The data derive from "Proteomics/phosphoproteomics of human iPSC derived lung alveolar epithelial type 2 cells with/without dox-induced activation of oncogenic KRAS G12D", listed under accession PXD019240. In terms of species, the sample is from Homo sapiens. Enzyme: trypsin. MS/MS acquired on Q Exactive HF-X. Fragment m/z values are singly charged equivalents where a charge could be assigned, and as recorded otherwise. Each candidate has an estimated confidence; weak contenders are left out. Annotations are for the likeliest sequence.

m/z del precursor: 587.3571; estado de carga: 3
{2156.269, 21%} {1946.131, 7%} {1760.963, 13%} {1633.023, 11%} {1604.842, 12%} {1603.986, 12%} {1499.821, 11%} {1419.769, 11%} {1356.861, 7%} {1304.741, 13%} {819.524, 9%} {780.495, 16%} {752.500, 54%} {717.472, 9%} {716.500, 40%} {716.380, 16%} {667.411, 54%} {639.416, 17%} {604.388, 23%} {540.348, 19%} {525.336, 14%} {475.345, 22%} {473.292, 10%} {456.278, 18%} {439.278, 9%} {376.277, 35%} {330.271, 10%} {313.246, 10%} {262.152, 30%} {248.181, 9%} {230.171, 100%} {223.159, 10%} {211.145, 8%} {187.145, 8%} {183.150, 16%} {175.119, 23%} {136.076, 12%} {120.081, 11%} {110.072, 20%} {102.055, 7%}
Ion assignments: 376.277 (y1 +K(+229.16)) | 475.345 (y2 +V) | 604.388 (y3 +E) | 717.472 (y4 +I) | 716.380 (b4) | 102.055 (imm(E)) | 230.171 (tag ion)
Top candidate: NEDK(+229.16)ILTIEVK(+229.16) 90%
Modified residues: a TMT 6/10/11-plex tag on K4 and a TMT 6/10/11-plex tag on K11; Calculated monoisotopic mass: 1759.0497 Da; Mass error: -0.1 ppm; Explained intensity: 28%; Cleavages seen: 5 of 10; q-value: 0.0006; From protein: DnaJ homolog subfamily B member 1 (DNAJB1, P25685); Residues: 199-209; Observed mass: 1759.049 Da